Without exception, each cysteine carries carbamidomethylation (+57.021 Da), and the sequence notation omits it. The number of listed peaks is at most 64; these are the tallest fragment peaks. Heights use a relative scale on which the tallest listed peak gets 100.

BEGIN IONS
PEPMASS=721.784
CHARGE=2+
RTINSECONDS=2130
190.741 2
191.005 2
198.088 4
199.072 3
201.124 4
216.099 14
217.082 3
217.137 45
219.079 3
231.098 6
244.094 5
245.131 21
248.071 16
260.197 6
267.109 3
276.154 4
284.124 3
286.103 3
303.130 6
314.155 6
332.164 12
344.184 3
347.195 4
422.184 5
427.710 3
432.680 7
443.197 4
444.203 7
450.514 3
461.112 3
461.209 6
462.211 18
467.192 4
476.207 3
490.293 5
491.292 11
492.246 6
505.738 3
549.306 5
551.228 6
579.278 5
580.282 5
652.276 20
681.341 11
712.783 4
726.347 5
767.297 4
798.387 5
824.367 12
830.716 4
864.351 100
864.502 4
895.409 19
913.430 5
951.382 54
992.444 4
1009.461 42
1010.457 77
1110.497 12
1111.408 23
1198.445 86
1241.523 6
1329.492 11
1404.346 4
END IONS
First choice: IMSCSPDTQ(+0.98)CSR (confidence 0.99)
Modified residues: deamidation on Q9
Elemental formula: C54H91N17O23S3
Protein: (E3-independent) E2 ubiquitin-conjugating enzyme (UBE2O, Q9C0C9)
Residues: 397-408
Organism: Homo sapiens
Fragment ions: int. DT-H2O at 199.072, int. DT at 217.082, a2 at 217.137, int. MS at 219.079, int. TQ(+0.98) at 231.098, b2 at 245.131, int. SC at 248.071, b3-H2O at 314.155, b3 at 332.164, y3 at 422.184, y7²⁺ at 432.680, y8-H2O²⁺ at 467.192, y4 at 551.228, y5 at 652.276, precursor-H2O²⁺ at 712.783, y6 at 767.297, y7 at 864.351, y8 at 951.382, y9 at 1111.408, y10 at 1198.445, y11 at 1329.492

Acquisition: The sample analysed here came from Homo sapiens. Recorded for this sample: run type: fraction series; material: cell lysate tryptic digest; method: 2D SCX-RP UHPLC-MS/MS, long gradients; fraction: SCX 10 mM salt step. Proteolysis was carried out with trypsin. Note that fragmentation was by HCD.